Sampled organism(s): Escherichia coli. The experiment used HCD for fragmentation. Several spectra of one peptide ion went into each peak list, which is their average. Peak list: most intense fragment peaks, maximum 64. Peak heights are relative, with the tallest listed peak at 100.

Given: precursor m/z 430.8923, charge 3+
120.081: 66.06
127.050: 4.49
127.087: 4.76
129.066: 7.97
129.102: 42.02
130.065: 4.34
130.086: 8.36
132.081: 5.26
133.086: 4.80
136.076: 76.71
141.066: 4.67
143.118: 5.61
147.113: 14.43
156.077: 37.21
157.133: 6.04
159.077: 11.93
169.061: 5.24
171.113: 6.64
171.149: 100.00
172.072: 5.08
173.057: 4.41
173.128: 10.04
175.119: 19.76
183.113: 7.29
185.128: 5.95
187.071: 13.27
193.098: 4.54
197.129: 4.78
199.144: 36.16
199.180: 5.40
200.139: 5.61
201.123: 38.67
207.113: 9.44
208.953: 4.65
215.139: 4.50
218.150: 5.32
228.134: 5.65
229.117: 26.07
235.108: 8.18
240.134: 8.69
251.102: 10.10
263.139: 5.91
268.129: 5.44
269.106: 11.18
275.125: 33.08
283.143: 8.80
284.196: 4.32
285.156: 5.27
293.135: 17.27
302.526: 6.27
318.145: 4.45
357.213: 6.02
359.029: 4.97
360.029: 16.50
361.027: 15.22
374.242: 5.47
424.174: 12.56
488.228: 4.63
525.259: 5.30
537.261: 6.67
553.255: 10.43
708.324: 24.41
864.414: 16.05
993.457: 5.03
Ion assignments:
156.077: y_1 +H
293.135: y_2 +H
424.174: y_3 +M
537.261: y_4 +L
708.324: y_6 +GN
864.414: y_8 +GV
993.457: y_9 +E
199.144: b_2 +VV
275.125: y_2-H2O
488.228: y_9-H2O^2+
171.149: a_2
285.156: internal-GNL
Proposed peptide: VVVEGVGNLMHH
Confidence: confident, 99%
Molecular formula: C56H91N17O16S | Calculated monoisotopic mass: 1289.6550 Da | Bonds covered: 8 of 11 | Protein match: GTP pyrophosphokinase (relA, P0AG20) | Protein positions: 597-608 | Taxon: Escherichia coli | Order not shown by the fragments: G5-V6, G7-N8